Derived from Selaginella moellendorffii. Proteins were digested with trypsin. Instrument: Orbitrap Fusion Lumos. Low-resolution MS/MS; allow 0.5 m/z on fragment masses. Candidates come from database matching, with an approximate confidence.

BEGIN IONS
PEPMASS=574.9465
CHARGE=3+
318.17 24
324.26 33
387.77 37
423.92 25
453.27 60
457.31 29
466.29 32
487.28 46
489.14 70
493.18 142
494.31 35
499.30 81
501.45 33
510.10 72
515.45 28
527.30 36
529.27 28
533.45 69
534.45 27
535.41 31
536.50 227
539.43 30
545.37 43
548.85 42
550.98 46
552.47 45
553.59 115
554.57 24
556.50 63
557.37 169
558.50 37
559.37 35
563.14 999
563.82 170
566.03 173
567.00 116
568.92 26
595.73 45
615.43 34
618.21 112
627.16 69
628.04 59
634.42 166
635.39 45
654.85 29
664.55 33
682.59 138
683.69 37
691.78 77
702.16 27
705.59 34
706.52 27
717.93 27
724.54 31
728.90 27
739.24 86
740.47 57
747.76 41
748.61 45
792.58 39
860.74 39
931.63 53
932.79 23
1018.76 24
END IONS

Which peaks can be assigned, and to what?
533.45 = y4; 634.42 = y5 +T; 792.58 = y7 +SA; 931.63 = b8; 1018.76 = b9 +S; 553.59 = y10-18^2; 682.59 = y12-18^2; 739.24 = y13-18^2; 536.50 = b10-18^2; 618.21 = y11-18^2 or y11-17^2; 534.45 = y4 iso1; 635.39 = y5 iso1; 932.79 = b8 iso1

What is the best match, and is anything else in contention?
EVLEEFLASATDQDR [0.98]

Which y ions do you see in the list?
y4, y5 and y7.